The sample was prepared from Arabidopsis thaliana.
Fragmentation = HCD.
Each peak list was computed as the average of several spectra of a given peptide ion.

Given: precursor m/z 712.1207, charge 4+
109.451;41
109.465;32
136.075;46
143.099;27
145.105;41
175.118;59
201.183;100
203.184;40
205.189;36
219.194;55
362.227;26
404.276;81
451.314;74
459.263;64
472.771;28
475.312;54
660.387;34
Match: [+304.2054]-GLAGGLNGLNSSAMIDGGDFDGAK[+304.2054]
Match probability: 0.60
Next best: something else, probability 0.40
Labelled peaks: y1 at 451.31; b2 at 475.31; b5 at 660.39; b1 at 362.23